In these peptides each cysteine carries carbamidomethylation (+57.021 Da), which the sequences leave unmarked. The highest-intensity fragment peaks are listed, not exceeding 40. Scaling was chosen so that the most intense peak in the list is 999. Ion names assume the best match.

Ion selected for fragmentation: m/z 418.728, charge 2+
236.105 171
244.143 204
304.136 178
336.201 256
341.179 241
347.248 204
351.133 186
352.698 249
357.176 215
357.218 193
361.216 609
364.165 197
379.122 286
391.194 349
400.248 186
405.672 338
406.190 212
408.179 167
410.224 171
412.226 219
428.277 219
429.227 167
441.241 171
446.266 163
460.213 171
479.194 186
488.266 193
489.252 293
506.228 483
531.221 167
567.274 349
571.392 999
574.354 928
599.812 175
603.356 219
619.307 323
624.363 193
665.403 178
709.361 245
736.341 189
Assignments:
446.266: y4
574.354: y5 +K
361.216: y6 2+ +F
391.194: b3 +DFK
506.228: b4 +D
619.307: b5 +L
429.227: y4-NH3
352.698: y6-NH3 2+
Likeliest peptide: DFKDLAK
Assignment confidence: 98%
PTMs: none | Chemical formula: C38H61N9O12 | Monoisotopic mass: 835.4440 Da | Bonds covered: 5 of 6 | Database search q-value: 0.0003 | Observed mass: 835.441 Da

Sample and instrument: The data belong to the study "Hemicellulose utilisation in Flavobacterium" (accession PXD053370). Sampled organism(s): Flavobacterium sp. F52. Whole-cell proteomics of Flavobacterium strains grown on xyloglucan versus glucose as sole carbon source to identify the machinery for xyloglucan utilisation. Triplicate cultures were compared by label-free quantification, revealing an induced polysaccharide utilisation locus (XyGUL). Experimental condition: strain: DSM2064 (UW101); material: whole cells; medium: minimal A medium with xyloglucan. Cleavage enzyme: trypsin. The mass spectrometer used for acquisition was Orbitrap Fusion.